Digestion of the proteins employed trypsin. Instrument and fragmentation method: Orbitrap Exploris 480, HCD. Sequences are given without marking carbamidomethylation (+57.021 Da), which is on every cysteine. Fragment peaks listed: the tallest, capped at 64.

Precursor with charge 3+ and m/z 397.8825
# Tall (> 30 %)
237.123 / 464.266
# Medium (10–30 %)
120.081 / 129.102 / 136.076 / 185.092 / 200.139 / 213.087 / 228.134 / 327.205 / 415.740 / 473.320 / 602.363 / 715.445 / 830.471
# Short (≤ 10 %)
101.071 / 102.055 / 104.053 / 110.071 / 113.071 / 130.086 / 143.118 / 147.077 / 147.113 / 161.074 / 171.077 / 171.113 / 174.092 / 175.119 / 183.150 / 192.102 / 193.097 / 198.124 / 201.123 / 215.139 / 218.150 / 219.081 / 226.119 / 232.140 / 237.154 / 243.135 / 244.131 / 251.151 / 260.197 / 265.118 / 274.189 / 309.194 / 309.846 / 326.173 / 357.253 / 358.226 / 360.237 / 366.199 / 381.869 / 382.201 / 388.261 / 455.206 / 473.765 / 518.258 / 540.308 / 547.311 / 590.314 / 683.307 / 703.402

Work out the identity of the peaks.
175.119: y1 +R
232.140: y2 +G
360.237: y3 +K
473.320: y4 +I
602.363: y5 +E
715.445: y6 +L
358.226: y6^2
830.471: y7 +D
415.740: y7^2
464.266: y8^2 +P
309.846: y8^3
265.118: b2 +TY
237.123: a2
185.092: internal PD-28
213.087: internal PD
215.139: internal LE-28
243.135: internal LE
326.173: internal PDL
102.055: Imm-E
136.076: Imm-Y

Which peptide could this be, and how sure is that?
TYPDLEIKGR
Conf.: 0.99
Could also be: -